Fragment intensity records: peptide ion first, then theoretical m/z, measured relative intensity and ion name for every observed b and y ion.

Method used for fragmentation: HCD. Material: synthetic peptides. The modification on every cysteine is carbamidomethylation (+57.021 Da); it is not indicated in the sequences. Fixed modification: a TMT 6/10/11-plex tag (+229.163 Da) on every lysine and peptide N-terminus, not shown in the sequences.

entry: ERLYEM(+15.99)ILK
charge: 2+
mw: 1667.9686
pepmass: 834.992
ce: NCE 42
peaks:
359.213 [350] b1,
376.276 [999] y1,
460.756 [110] b5^2+,
489.360 [500] y2,
515.314 [490] b2,
602.444 [210] y3,
628.398 [130] b3,
791.461 [130] b4,
920.504 [420] b5
END

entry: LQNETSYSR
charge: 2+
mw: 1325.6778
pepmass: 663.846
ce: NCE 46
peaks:
175.119 [999] y1,
262.151 [190] y2,
343.254 [619] b1,
425.214 [160] y3,
471.313 [579] b2,
512.246 [190] y4,
585.356 [500] b3,
613.294 [360] y5,
714.398 [450] b4,
742.337 [90] y6,
815.446 [210] b5,
856.380 [130] y7,
902.478 [160] b6,
984.438 [110] y8
END

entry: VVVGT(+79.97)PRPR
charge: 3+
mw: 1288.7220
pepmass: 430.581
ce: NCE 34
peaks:
175.119 [60] y1,
263.166 [999] y4^2+,
272.172 [80] y2,
329.239 [90] b1,
428.307 [160] b2,
525.326 [10] y4,
527.375 [60] b3,
584.397 [40] b4
END

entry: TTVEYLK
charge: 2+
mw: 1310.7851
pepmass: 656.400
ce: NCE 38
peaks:
331.218 [480] b1,
376.276 [869] y1,
432.266 [569] b2,
489.360 [490] y2,
531.334 [400] b3,
652.423 [629] y3,
660.377 [999] b4,
781.466 [549] y4,
823.440 [589] b5,
880.534 [250] y5,
936.524 [300] b6,
981.582 [330] y6
END